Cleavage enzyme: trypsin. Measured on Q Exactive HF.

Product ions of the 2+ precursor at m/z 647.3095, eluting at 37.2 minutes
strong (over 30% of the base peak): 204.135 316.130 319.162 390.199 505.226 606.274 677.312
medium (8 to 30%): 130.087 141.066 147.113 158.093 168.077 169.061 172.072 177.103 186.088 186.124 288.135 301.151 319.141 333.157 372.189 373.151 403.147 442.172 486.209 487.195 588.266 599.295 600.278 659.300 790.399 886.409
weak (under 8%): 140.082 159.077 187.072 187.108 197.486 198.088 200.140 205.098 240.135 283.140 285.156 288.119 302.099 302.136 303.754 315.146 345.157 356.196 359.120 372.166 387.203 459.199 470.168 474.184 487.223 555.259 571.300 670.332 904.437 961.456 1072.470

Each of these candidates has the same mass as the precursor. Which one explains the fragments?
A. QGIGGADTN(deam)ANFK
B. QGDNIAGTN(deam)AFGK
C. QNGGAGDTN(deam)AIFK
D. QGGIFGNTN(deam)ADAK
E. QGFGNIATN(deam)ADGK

Candidate E. Count the b and y ions that match: 3 for A, 3 for B, 1 for C, 4 for D and 12 for E.

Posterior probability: 99%
Fragment ions: 147.113 y(1)+ | 204.135 y(2)+ | 319.162 y(3)+ | 390.199 y(4)+ | 505.226 y(5)+ | 606.274 y(6)+ | 677.312 y(7)+ | 790.399 y(8)+ | 904.437 y(9)+ | 961.456 y(10)+ | 186.088 b(2)+ | 333.157 b(3)+ | 130.087 y(1)-NH3+ | 186.124 y(2)-H2O+ | 187.108 y(2)-NH3+ | 301.151 y(3)-H2O+ | 302.136 y(3)-NH3+ | 372.189 y(4)-H2O+ | 588.266 y(6)-H2O+ | 659.300 y(7)-H2O+ | 168.077 b(2)-H2O+ | 169.061 b(2)-NH3+ | 315.146 b(3)-H2O+ | 316.130 b(3)-NH3+ | 372.166 b(4)-H2O+ | 373.151 b(4)-NH3+ | 486.209 b(5)-H2O+ | 487.195 b(5)-NH3+ | 599.295 b(6)-H2O+ | 600.278 b(6)-NH3+ | 670.332 b(7)-H2O+ | 886.409 b(9)-H2O+ | 1072.470 b(11)-H2O+ | 158.093 a(2)+ | 159.077 int. N(deam)A-CO | 172.072 int. GN | 177.103 int. GF-CO | 187.072 int. N(deam)A | 205.098 int. GF | 285.156 int. GNI | 288.119 int. ATN(deam) | 302.099 int. N(deam)AD | 319.141 int. FGN | 356.196 int. GNIA | 359.120 int. N(deam)ADG | 403.147 int. TN(deam)AD